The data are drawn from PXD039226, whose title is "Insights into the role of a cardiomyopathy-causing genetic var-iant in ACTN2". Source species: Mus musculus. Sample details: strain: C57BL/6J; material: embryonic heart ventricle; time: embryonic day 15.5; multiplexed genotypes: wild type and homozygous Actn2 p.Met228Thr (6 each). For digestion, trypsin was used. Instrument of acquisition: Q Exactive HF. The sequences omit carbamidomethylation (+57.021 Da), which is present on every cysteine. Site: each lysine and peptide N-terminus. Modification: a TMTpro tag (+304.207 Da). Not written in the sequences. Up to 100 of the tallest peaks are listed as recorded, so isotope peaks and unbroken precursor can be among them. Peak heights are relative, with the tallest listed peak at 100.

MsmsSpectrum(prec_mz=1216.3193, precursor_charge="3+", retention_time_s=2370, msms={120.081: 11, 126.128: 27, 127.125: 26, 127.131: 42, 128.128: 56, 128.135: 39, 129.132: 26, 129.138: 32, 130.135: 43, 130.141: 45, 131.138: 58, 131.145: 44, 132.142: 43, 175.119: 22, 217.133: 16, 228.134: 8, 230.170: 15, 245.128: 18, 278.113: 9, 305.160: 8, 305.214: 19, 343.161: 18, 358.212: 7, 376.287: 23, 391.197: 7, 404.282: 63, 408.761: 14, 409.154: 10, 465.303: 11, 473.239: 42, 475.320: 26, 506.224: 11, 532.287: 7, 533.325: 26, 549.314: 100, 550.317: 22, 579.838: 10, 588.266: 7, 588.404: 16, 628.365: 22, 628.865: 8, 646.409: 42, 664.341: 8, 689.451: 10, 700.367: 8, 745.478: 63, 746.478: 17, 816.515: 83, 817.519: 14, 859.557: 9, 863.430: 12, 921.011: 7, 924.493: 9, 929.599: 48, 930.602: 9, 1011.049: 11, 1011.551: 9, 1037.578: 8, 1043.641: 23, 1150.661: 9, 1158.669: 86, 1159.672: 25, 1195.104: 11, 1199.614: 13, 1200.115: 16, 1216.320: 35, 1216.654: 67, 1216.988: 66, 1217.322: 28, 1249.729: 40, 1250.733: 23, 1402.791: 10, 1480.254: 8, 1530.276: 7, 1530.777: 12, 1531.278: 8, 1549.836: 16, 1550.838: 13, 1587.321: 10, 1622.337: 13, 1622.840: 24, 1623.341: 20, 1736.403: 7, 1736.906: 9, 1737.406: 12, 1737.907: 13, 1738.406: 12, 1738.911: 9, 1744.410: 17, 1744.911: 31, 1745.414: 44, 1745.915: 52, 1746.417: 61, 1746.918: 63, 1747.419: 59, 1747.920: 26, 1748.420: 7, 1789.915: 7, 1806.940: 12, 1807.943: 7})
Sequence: VALTGLTVAEYFRDQEGQDVLLFIDNIFR
Conf.: 0.99
Modifications: only the fixed ones; Formula: C161[13C]7H261N39[15N]2O49; Theoretical neutral mass: 3645.9367 Da; Precursor error: -0.2 ppm; Bonds covered: 14 of 28; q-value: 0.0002; Species: Mus musculus; Stretches of unproven order: G5-L6, T7-D14, Q15-E16, G17-D19, F23-I24, N26-F28
Identified fragments: 120.08 is imm(F); 126.13 is reporter ion; 127.13 is reporter ion; 127.13 is reporter ion; 128.13 is reporter ion; 128.14 is reporter ion; 129.13 is reporter ion; 129.14 is reporter ion; 130.14 is reporter ion; 130.14 is reporter ion; 131.14 is reporter ion; 131.15 is reporter ion; 132.14 is reporter ion; 175.12 is y1; 305.16 is y2-17; 305.21 is tag ion; 343.16 is int(QDV); 376.29 is a1; 404.28 is b1; 475.32 is b2; 532.29 is y4-17; 549.31 is y4; 550.32 is y4 13C; 588.40 is b3; 664.34 is y5; 689.45 is b4; 859.56 is b6; 921.01 is b14^2; 924.49 is y7; 1037.58 is y8; 1150.66 is y9; 1199.61 is b19^2; 1200.12 is b19^2 13C; 1216.32 is prec^3; 1216.65 is prec^3 13C; 1216.99 is prec^3 13C2; 1217.32 is prec^3 13C3; 1249.73 is y10; 1250.73 is y10 13C; 1530.28 is y26^2; 1530.78 is y26^2 13C; 1531.28 is y26^2 13C2; 1549.84 is y13; 1550.84 is y13 13C; 1622.34 is y28^2; 1622.84 is y28^2 13C; 1623.34 is y28^2 13C2; 1789.92 is y15-17; 1806.94 is y15; 1807.94 is y15 13C